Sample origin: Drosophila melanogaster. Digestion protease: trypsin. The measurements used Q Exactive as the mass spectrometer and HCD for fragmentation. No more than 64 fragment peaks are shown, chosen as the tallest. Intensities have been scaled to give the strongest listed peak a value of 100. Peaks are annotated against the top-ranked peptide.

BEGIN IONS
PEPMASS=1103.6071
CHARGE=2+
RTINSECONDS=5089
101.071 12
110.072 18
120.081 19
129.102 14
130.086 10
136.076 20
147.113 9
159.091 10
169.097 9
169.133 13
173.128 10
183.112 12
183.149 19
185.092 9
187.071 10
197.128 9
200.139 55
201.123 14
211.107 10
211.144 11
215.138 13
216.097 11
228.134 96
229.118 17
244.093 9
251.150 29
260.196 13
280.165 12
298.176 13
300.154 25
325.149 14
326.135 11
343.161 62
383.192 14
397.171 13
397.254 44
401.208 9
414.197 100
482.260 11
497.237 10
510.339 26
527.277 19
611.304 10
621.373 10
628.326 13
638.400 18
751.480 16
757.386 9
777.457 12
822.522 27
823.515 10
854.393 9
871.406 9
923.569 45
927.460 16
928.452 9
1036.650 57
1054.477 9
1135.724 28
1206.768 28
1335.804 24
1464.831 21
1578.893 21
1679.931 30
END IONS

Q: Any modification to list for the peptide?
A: No.

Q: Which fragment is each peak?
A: y1 +K (147.11), y2 +L (260.20), y3 +H (397.25), y4 +L (510.34), y5 +Q (638.40), y6 +L (751.48), y7 +A (822.52), y8 +T (923.57), y9 +L (1036.65), y10 +V (1135.72), y11 +A (1206.77), y12 +E (1335.80), y13 +E (1464.83), y14 +N (1578.89), y15 +T (1679.93), b2 +NL (228.13), b3 +D (343.16), b4 +A (414.20), b5 +L (527.28), b6 +T (628.33), b8 +NE (871.41), y1-H2O (129.10), y1-NH3 (130.09), y5-NH3 (621.37), b2-NH3 (211.11), b3-H2O (325.15), b3-NH3 (326.14), b4-NH3 (397.17), b6-NH3 (611.30), b8-NH3 (854.39), b10-NH3 (1054.48), a2 (200.14), internal-DA (187.07), internal-LT-H2O (197.13), internal-LD-CO (201.12), internal-LT (215.14), internal-TN (216.10), internal-LD (229.12), internal-NE (244.09), internal-LH (251.15), internal-LDA (300.15), imm. Q (101.07), imm. H (110.07)

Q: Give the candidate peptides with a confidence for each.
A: NLDALTNEEAVLTALQLHLK
Posterior probability: 99%

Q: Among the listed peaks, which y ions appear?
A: y1, y2, y3, y4, y5, y6, y7, y8, y9, y10, y11, y12, y13, y14 and y15.

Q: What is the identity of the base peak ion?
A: The signal at m/z 414.197 corresponds to b4, namely the first 4 residues (NLDA), charge 1+.

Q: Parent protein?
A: RH03791p (CG4887, Q8SZM4), residues 394 to 413 (not unique: other genes encoding it, 1).

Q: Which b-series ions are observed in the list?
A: b2, b3, b4, b5, b6 and b8.